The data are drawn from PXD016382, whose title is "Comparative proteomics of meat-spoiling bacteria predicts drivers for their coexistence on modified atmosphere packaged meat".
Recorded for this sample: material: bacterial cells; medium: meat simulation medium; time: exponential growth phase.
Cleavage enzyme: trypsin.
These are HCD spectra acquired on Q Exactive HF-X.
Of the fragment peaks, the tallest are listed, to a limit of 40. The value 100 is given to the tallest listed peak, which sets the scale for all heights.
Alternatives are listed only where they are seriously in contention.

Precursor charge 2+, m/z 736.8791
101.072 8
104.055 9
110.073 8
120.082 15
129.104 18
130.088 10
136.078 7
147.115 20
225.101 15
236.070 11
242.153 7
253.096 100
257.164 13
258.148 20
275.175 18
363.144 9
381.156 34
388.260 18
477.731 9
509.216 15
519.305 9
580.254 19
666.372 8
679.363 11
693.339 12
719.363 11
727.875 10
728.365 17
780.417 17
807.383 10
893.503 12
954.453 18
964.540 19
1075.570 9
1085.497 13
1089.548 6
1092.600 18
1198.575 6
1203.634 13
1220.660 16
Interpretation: DHQQAINFMLQK 0.99
Mods: none; Chemical formula: C64H101N19O19S; Calculated monoisotopic mass: 1471.7242 Da; Precursor error: +13.2 ppm; Cleavages seen: 11 of 11; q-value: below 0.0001; Precursor neutral mass: 1471.744 Da; Order not shown by the fragments: none
Peak labels: 253.10 = b2, 381.16 = b3, 147.12 = y1, 258.15 = y2-NH3, 964.54 = y8, 580.25 = b5, 1092.60 = y9, 954.45 = b8, 129.10 = y1-H2O, 275.18 = y2, 388.26 = y3, 780.42 = y6, 728.37 = precursor-NH3++, 1220.66 = y10, 120.08 = immonium F, 225.10 = a2, 509.22 = b4, 1085.50 = b9, 1203.63 = y10-NH3, 257.16 = y2-H2O, 693.34 = b6, 893.50 = y7, 679.36 = y11++, 130.09 = y1-NH3, 727.88 = precursor-H2O++, 807.38 = b7, 477.73 = b8++, 519.31 = y4, 104.06 = immonium M, 363.14 = b3-H2O, 1075.57 = y9-NH3, 101.07 = immonium Q, 110.07 = immonium H, 666.37 = y5, 242.15 = LQ internal, 1198.58 = b10